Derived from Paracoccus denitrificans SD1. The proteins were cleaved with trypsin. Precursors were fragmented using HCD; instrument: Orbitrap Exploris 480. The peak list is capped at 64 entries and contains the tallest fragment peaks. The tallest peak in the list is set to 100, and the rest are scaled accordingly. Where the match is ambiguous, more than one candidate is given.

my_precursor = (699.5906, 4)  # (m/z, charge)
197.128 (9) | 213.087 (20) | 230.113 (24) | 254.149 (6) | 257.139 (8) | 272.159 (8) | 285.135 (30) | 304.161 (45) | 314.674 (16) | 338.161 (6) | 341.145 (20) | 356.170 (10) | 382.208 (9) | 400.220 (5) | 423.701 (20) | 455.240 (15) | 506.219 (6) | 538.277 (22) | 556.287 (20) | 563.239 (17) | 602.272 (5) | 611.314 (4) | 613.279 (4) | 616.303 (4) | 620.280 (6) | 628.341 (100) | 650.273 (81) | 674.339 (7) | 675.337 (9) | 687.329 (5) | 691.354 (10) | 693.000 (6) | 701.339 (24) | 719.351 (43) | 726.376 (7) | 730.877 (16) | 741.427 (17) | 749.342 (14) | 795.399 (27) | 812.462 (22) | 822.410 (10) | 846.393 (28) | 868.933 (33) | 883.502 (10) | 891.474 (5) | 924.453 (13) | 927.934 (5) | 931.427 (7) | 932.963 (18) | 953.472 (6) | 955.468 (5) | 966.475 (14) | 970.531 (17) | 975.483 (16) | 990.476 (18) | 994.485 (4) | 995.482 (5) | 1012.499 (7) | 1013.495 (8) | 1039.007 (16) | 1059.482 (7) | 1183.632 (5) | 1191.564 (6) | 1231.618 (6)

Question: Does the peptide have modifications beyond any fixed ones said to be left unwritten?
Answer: None.

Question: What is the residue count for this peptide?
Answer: Residues: 24.

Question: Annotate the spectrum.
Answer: {"y2+ +ER": 304.161, "y4+ +SD": 506.219, "y5+ +G": 563.239, "y6+ +S": 650.273, "y7+ +V": 749.342, "y8+ +P": 846.393, "y8++": 423.701, "y11+ +PFT": 1191.564, "y12++ +R": 674.339, "y13++ +L": 730.877, "y14++ +E": 795.399, "y15++ +F": 868.933, "y16++ +Q": 932.963, "y17++ +D": 990.476, "y18++ +P": 1039.007, "y18+++": 693.000, "b2+ +HF": 285.135, "b3+ +A": 356.170, "b4+ +V": 455.240, "b5+ +T": 556.287, "b6+ +Y": 719.351, "b8+ +PD": 931.427, "b9+ +Q": 1059.482, "b16++": 975.483, "y16-NH3++": 924.453, "b3-H2O+": 338.161, "b5-H2O+": 538.277, "b6-H2O+": 701.339, "b16-H2O++": 966.475, "a2+": 257.139, "a6+": 691.354, "int PV": 197.128, "int PD": 213.087, "int AVT-H2O": 254.149, "int AVT": 272.159, "int PDQ": 341.145}

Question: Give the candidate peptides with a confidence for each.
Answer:
- HFAVTYPDQFELRPFTPVSGSDER [secure, 99%]

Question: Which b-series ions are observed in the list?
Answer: b2, b3, b4, b5, b6, b8, b9 and b16.

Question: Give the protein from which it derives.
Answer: DUF4910 domain-containing protein (Pden_0089, A1AY62), residues 270 to 293.

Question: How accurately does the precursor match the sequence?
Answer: The m/z should be 699.5910 in theory, so the error is -0.6 ppm.